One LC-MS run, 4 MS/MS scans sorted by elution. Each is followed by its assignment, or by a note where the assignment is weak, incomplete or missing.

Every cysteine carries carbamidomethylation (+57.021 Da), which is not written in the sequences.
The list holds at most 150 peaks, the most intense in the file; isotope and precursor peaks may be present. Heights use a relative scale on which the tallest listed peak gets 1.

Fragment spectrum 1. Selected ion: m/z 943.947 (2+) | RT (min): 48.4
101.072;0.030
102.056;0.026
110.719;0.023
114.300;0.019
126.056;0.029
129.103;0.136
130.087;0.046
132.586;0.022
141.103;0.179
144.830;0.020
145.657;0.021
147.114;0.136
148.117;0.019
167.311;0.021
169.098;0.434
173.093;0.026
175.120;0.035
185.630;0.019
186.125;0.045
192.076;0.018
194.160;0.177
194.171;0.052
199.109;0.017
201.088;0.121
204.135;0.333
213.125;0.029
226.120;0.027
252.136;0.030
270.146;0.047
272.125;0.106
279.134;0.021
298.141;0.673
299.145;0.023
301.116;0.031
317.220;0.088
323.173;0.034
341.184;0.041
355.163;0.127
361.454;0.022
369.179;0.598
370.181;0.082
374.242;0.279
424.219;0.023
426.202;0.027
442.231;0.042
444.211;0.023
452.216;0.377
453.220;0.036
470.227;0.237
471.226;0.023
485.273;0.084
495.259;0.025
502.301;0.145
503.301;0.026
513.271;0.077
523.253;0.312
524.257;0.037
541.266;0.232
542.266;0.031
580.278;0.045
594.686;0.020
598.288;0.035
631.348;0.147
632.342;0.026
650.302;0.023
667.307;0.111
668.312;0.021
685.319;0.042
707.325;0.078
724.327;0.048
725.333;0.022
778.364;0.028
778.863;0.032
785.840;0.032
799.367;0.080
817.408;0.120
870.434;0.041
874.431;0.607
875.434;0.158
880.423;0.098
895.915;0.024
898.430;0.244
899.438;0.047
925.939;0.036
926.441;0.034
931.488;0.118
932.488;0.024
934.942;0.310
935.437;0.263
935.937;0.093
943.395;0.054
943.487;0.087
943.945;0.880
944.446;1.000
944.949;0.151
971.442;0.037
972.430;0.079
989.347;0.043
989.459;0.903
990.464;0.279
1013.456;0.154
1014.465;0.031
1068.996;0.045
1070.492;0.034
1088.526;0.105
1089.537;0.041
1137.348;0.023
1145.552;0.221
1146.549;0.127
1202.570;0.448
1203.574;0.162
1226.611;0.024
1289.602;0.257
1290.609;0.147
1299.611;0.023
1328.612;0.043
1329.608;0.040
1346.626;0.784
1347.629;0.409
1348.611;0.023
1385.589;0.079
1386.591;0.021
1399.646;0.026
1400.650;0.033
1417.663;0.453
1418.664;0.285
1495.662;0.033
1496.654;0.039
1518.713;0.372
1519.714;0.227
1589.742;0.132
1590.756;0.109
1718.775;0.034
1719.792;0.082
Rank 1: PAEATAGSGGVN[Deamidated]GGEEQGLGK
P(correct): 0.99
Source protein: Heterogeneous nuclear ribonucleoprotein U-like protein 2 (HNRNPUL2, Q1KMD3)
Location: 131-151
Identified fragments:
m/z 101.072: imm Q
m/z 102.056: imm E
m/z 129.103: y1-H2O
m/z 130.087: y1-NH3
m/z 141.103: a2
m/z 147.114: y1
m/z 148.117: y1 isotope
m/z 169.098: b2
m/z 173.093: int(AT)
m/z 186.125: y2-H2O
m/z 201.088: int(AE)
m/z 204.135: y2
m/z 270.146: a3
m/z 272.125: int(AEA)
m/z 298.141: b3
m/z 299.145: b3 isotope
m/z 317.220: y3
m/z 341.184: a4
m/z 369.179: b4
m/z 370.181: b4 isotope
m/z 374.242: y4
m/z 442.231: a5
m/z 452.216: b5-H2O
m/z 453.220: b5-H2O isotope
m/z 470.227: b5
m/z 471.226: b5 isotope
m/z 485.273: y5-NH3
m/z 502.301: y5
m/z 503.301: y5 isotope
m/z 513.271: a6
m/z 523.253: b6-H2O
m/z 524.257: b6-H2O isotope
m/z 541.266: b6
m/z 542.266: b6 isotope
m/z 580.278: b7-H2O
m/z 598.288: b7
m/z 631.348: y6
m/z 667.307: b8-H2O
m/z 668.312: b8-H2O isotope
m/z 685.319: b8
m/z 724.327: b9-H2O
m/z 725.333: b9-H2O isotope
m/z 799.367: b10
m/z 817.408: y8
m/z 870.434: a11
m/z 874.431: y9
m/z 875.434: y9 isotope
m/z 880.423: b11-H2O
m/z 898.430: b11
m/z 899.438: b11 isotope
m/z 934.942: prec-H2O(2+)
m/z 935.437: prec-H2O(2+) isotope
m/z 935.937: prec-H2O(2+) 2nd isotope
m/z 943.945: prec(2+)
m/z 944.446: prec(2+) isotope
m/z 944.949: prec(2+) 2nd isotope
m/z 971.442: y10-H2O
m/z 972.430: y10-NH3
m/z 989.459: y10
m/z 990.464: y10 isotope
m/z 1013.456: b12
m/z 1014.465: b12 isotope
m/z 1088.526: y11
m/z 1089.537: y11 isotope
m/z 1145.552: y12
m/z 1146.549: y12 isotope
m/z 1202.570: y13
m/z 1203.574: y13 isotope
m/z 1289.602: y14
m/z 1290.609: y14 isotope
m/z 1328.612: y15-H2O
m/z 1329.608: y15-H2O isotope
m/z 1346.626: y15
m/z 1347.629: y15 isotope
m/z 1385.589: b16
m/z 1386.591: b16 isotope
m/z 1399.646: y16-H2O
m/z 1400.650: y16-H2O isotope
m/z 1417.663: y16
m/z 1418.664: y16 isotope
m/z 1518.713: y17
m/z 1519.714: y17 isotope
m/z 1589.742: y18
m/z 1590.756: y18 isotope

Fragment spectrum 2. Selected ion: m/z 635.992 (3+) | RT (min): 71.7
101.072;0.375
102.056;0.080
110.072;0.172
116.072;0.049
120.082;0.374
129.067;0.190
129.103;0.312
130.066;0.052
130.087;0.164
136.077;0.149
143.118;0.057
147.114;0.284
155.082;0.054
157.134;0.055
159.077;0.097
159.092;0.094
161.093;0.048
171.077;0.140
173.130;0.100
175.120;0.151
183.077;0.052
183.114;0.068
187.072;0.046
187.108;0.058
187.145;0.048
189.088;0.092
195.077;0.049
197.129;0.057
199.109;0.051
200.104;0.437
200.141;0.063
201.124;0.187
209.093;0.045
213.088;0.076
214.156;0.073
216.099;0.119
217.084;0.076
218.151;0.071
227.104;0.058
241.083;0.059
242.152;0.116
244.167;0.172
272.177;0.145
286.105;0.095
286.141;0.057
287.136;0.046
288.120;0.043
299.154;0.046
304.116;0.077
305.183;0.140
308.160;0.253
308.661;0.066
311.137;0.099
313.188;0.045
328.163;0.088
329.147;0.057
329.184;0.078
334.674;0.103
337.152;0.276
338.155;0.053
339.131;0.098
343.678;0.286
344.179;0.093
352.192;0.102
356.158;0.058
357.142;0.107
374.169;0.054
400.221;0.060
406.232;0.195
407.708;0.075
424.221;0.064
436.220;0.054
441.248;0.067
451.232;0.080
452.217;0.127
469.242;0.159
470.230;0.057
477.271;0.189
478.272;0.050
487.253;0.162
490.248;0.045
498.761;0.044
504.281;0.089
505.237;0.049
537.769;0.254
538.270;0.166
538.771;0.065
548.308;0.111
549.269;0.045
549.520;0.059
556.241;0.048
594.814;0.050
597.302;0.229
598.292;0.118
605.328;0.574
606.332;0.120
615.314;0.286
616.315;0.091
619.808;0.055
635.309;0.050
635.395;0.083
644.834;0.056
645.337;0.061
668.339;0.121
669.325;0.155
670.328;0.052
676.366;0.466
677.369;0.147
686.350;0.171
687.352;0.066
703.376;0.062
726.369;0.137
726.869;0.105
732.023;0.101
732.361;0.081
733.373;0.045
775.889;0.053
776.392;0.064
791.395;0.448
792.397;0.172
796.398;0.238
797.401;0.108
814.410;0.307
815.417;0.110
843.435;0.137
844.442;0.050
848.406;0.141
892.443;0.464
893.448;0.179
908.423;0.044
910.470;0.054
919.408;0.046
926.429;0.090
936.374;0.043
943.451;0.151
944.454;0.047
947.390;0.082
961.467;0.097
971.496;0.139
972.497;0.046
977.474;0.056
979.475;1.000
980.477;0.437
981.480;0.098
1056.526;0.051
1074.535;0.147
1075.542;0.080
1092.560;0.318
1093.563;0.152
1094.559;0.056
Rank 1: QSASLQAQISTDAGAATSAK
P(correct): 0.99
Source protein: Keratin, type I cytoskeletal 24 (KRT24, Q2M2I5)
Location: 339-358
Identified fragments:
m/z 101.072: a1
m/z 129.067: int(AG)
m/z 129.103: y1-H2O
m/z 130.087: y1-NH3
m/z 147.114: y1
m/z 159.077: int(SA)
m/z 161.093: int(ST-CO)
m/z 171.077: int(ST-H2O)
m/z 187.072: int(DA)
m/z 189.088: int(ST)
m/z 200.104: int(QA)
m/z 200.141: y2-H2O
m/z 201.124: y2-NH3
m/z 214.156: int(LQ-CO)
m/z 216.099: b2
m/z 217.084: int(TD)
m/z 218.151: y2
m/z 242.152: int(LQ)
m/z 286.105: int(STD-H2O)
m/z 287.136: b3
m/z 288.120: int(TDA)
m/z 304.116: int(STD)
m/z 305.183: y3
m/z 313.188: int(LQA)
m/z 328.163: int(QAQ)
m/z 329.184: int(SLQ)
m/z 356.158: b4-H2O
m/z 357.142: b4-NH3
m/z 374.169: b4
m/z 400.221: int(ASLQ)
m/z 406.232: y4
m/z 441.248: int(LQAQ)
m/z 469.242: b5-H2O
m/z 470.230: b5-NH3
m/z 477.271: y5
m/z 478.272: y5 isotope
m/z 487.253: b5
m/z 548.308: y6
m/z 597.302: b6-H2O
m/z 598.292: b6-NH3
m/z 605.328: y7
m/z 606.332: y7 isotope
m/z 615.314: b6
m/z 616.315: b6 isotope
m/z 668.339: b7-H2O
m/z 669.325: b7-NH3
m/z 670.328: b7-NH3 isotope
m/z 676.366: y8
m/z 677.369: y8 isotope
m/z 686.350: b7
m/z 687.352: b7 isotope
m/z 791.395: y9
m/z 792.397: y9 isotope
m/z 796.398: b8-H2O
m/z 797.401: b8-H2O isotope
m/z 814.410: b8
m/z 815.417: b8 isotope
m/z 892.443: y10
m/z 893.448: y10 isotope
m/z 910.470: b9-NH3
m/z 961.467: y11-H2O
m/z 979.475: y11
m/z 980.477: y11 isotope
m/z 981.480: y11 2nd isotope
m/z 1092.560: y12
m/z 1093.563: y12 isotope
m/z 1094.559: y12 2nd isotope

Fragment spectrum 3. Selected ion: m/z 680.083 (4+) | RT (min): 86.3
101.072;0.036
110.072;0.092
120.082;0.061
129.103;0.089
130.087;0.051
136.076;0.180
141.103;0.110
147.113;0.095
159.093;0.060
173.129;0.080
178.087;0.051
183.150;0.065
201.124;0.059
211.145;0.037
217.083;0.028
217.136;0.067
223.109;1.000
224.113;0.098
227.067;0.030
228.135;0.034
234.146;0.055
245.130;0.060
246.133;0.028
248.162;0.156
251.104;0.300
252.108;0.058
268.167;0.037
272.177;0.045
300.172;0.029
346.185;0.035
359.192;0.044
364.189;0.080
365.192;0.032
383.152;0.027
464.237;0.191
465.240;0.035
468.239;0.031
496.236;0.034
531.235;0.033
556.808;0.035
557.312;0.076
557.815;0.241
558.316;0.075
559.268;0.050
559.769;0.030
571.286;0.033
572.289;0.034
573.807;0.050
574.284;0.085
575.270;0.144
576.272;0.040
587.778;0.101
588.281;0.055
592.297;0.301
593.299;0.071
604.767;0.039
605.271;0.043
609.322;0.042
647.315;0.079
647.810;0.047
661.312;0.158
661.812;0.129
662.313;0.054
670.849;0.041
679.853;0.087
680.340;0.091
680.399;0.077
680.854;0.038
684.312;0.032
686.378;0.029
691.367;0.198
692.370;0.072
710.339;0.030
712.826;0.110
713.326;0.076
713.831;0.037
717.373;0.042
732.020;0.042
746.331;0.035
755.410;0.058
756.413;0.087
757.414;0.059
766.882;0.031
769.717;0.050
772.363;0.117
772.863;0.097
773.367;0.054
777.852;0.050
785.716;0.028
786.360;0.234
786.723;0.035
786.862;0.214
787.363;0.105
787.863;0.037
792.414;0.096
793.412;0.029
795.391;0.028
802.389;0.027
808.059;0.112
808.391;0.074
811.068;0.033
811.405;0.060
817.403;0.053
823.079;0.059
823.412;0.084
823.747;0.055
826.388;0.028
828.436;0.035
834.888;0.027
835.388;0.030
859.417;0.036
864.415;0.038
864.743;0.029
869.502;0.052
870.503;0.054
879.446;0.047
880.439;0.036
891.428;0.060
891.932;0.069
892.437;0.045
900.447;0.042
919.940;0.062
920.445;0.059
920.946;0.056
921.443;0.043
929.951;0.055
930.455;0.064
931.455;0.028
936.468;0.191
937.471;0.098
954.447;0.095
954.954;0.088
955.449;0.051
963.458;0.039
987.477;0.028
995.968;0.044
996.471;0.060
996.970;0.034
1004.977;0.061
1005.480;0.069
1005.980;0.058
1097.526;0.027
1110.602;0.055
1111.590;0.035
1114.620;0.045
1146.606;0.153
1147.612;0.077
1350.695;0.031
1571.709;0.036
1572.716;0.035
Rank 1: SYLMNHLAGQN[Deamidated]HGFPLGSTVQSETK
P(correct): 0.50
Other possibilities: SYLMNHLAGQ[Deamidated]NHGFPLGSTVQSETK (prob. 0.45)
Localization is not certain.
Source protein: Guanylate-binding protein 6 (GBP6, Q6ZN66)
Location: 52-76
Identified fragments (best match):
m/z 101.072: imm Q
m/z 110.072: imm H
m/z 120.082: imm F
m/z 129.103: y1-H2O
m/z 130.087: y1-NH3
m/z 136.076: imm Y
m/z 147.113: y1
m/z 173.129: int(TV-CO)
m/z 183.150: int(PL-CO)
m/z 201.124: int(TV)
m/z 211.145: int(PL)
m/z 217.083: int(SE)
m/z 217.136: int(FP-CO)
m/z 223.109: a2
m/z 224.113: a2 isotope
m/z 228.135: int(VQ)
m/z 245.130: int(FP)
m/z 248.162: y2
m/z 251.104: b2
m/z 252.108: int(NH)
m/z 268.167: int(PLG)
m/z 346.185: y6(2+)
m/z 359.192: y3-H2O
m/z 364.189: b3
m/z 365.192: int(NHL)
m/z 383.152: int(MNH)
m/z 464.237: y4
m/z 465.240: y4 isotope
m/z 496.236: int(LMNH)
m/z 573.807: y11(2+)
m/z 574.284: y5-H2O
m/z 575.270: y5-NH3
m/z 576.272: y5-NH3 isotope
m/z 592.297: y5
m/z 593.299: y5 isotope
m/z 684.312: b12(2+)
m/z 691.367: y6
m/z 692.370: y6 isotope
m/z 712.826: b13(2+)
m/z 713.326: b13(2+) isotope
m/z 713.831: b13(2+) 2nd isotope
m/z 746.331: b6
m/z 777.852: b14-NH3(2+)
m/z 786.360: b14(2+)
m/z 786.862: b14(2+) isotope
m/z 787.363: b14(2+) 2nd isotope
m/z 787.863: b14(2+) 3rd isotope
m/z 792.414: y7
m/z 793.412: y7 isotope
m/z 823.079: y23(3+)
m/z 823.412: y23(3+) isotope
m/z 823.747: y23(3+) 2nd isotope
m/z 834.888: b15(2+)
m/z 835.388: b15(2+) isotope
m/z 859.417: b7
m/z 879.446: y8
m/z 891.428: b16(2+)
m/z 891.932: b16(2+) isotope
m/z 892.437: b16(2+) 2nd isotope
m/z 919.940: b17(2+)
m/z 920.445: b17(2+) isotope
m/z 920.946: b17(2+) 2nd isotope
m/z 921.443: b17(2+) 3rd isotope
m/z 929.951: y18(2+)
m/z 930.455: y18(2+) isotope
m/z 936.468: y9
m/z 937.471: y9 isotope
m/z 954.447: b18-H2O(2+)
m/z 954.954: b18-H2O(2+) isotope
m/z 955.449: b18-H2O(2+) 2nd isotope
m/z 963.458: b18(2+)
m/z 987.477: b9
m/z 1004.977: b19-H2O(2+)
m/z 1005.480: b19-H2O(2+) isotope
m/z 1005.980: b19-H2O(2+) 2nd isotope
m/z 1097.526: b10-H2O
m/z 1146.606: y11
m/z 1147.612: y11 isotope
m/z 1350.695: y13
m/z 1571.709: b14
m/z 1572.716: b14 isotope

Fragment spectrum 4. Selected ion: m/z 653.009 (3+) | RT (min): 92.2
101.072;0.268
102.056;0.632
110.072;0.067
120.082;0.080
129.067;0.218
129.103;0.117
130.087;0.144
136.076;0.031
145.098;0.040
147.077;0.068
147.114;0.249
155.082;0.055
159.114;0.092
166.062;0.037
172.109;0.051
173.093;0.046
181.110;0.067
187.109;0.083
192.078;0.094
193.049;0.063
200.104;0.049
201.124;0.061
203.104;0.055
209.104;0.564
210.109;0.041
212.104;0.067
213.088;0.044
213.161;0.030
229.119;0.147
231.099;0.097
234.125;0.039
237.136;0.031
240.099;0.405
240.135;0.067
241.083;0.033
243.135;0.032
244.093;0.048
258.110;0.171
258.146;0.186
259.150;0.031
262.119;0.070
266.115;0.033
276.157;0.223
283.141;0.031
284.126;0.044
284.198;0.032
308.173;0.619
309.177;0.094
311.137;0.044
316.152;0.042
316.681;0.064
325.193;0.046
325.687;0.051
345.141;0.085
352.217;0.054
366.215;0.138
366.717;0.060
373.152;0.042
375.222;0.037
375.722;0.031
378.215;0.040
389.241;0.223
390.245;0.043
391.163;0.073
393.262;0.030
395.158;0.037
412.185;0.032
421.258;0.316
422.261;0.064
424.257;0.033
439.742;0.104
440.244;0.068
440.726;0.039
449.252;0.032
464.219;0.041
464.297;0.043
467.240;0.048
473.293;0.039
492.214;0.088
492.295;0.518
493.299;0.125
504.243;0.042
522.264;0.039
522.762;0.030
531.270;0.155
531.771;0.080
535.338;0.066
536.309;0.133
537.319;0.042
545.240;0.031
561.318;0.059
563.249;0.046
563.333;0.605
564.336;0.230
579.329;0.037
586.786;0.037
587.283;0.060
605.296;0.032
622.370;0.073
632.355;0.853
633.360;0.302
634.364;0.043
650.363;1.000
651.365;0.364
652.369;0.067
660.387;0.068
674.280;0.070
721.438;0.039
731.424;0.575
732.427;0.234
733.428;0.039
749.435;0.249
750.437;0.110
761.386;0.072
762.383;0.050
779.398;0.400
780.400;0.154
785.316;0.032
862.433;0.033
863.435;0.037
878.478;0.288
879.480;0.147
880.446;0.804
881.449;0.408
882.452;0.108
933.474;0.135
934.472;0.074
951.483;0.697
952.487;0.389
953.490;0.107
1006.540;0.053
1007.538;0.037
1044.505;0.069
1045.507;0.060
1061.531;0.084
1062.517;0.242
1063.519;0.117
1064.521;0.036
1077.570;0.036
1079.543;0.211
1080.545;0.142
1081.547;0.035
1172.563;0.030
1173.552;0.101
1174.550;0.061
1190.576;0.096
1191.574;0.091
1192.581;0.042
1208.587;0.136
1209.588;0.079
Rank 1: AHVLAASVEQATQN[Deamidated]FLEK
P(correct): 0.90
Other possibilities: AHVLAASVEQATENFLEK (prob. 0.05)
Source protein: Catenin alpha-2 (CTNNA2, P26232)
Location: 57-74
Identified fragments (best match):
m/z 101.072: imm Q
m/z 102.056: imm E
m/z 110.072: imm H
m/z 120.082: imm F
m/z 129.103: y1-H2O
m/z 130.087: y1-NH3
m/z 145.098: int(AT-CO)
m/z 147.114: y1
m/z 155.082: int(AT-H2O)
m/z 159.114: int(SV-CO)
m/z 172.109: int(QA-CO)
m/z 173.093: int(AT)
m/z 181.110: a2
m/z 187.109: int(SV)
m/z 200.104: int(QA)
m/z 201.124: int(VE-CO)
m/z 209.104: b2
m/z 210.109: b2 isotope
m/z 213.161: int(VL)
m/z 229.119: int(VE)
m/z 237.136: int(HV)
m/z 240.099: int(EQ-H2O)
m/z 243.135: int(LE)
m/z 244.093: int(QN[Deamidated])
m/z 258.110: int(EQ)
m/z 258.146: y2-H2O
m/z 259.150: y2-H2O isotope
m/z 276.157: y2
m/z 284.198: int(VLA)
m/z 308.173: b3
m/z 309.177: b3 isotope
m/z 316.152: int(SVE)
m/z 316.681: b7-H2O(2+)
m/z 325.687: b7(2+)
m/z 345.141: int(TQN[Deamidated])
m/z 366.215: b8-H2O(2+)
m/z 366.717: b8-H2O(2+) isotope
m/z 375.222: b8(2+)
m/z 375.722: b8(2+) isotope
m/z 389.241: y3
m/z 390.245: y3 isotope
m/z 391.163: int(QN[Deamidated]F)
m/z 393.262: a4
m/z 421.258: b4
m/z 422.261: b4 isotope
m/z 439.742: b9(2+)
m/z 440.244: b9(2+) isotope
m/z 440.726: y7(2+)
m/z 464.297: a5
m/z 467.240: y8-H2O(2+)
m/z 492.214: int(TQN[Deamidated]F)
m/z 492.295: b5
m/z 493.299: b5 isotope
m/z 531.270: y9-H2O(2+)
m/z 531.771: y9-H2O(2+) isotope
m/z 535.338: a6
m/z 536.309: y4
m/z 563.333: b6
m/z 564.336: b6 isotope
m/z 622.370: a7
m/z 632.355: b7-H2O
m/z 633.360: b7-H2O isotope
m/z 634.364: b7-H2O 2nd isotope
m/z 650.363: b7
m/z 651.365: b7 isotope
m/z 652.369: b7 2nd isotope
m/z 721.438: a8
m/z 731.424: b8-H2O
m/z 732.427: b8-H2O isotope
m/z 733.428: b8-H2O 2nd isotope
m/z 749.435: b8
m/z 750.437: b8 isotope
m/z 761.386: y6-H2O
m/z 762.383: y6-H2O isotope
m/z 779.398: y6
m/z 780.400: y6 isotope
m/z 862.433: y7-H2O
m/z 878.478: b9
m/z 879.480: b9 isotope
m/z 880.446: y7
m/z 881.449: y7 isotope
m/z 882.452: y7 2nd isotope
m/z 933.474: y8-H2O
m/z 934.472: y8-H2O isotope
m/z 951.483: y8
m/z 952.487: y8 isotope
m/z 953.490: y8 2nd isotope
m/z 1006.540: b10
m/z 1007.538: b10 isotope
m/z 1061.531: y9-H2O
m/z 1062.517: y9-NH3
m/z 1063.519: y9-NH3 isotope
m/z 1064.521: y9-NH3 2nd isotope
m/z 1077.570: b11
m/z 1079.543: y9
m/z 1080.545: y9 isotope
m/z 1081.547: y9 2nd isotope
m/z 1190.576: y10-H2O
m/z 1191.574: y10-H2O isotope
m/z 1192.581: y10-H2O 2nd isotope
m/z 1208.587: y10
m/z 1209.588: y10 isotope

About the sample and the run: Sample species: Homo sapiens. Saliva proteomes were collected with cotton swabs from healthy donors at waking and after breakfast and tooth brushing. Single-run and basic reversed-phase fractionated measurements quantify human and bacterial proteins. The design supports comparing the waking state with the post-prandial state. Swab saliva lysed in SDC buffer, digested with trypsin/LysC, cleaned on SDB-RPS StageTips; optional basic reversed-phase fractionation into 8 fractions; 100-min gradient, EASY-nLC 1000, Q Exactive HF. Sample conditions: material: saliva; clinical group: healthy; fraction: 6. Proteins were digested with trypsin. MS2 fragmentation method: HCD.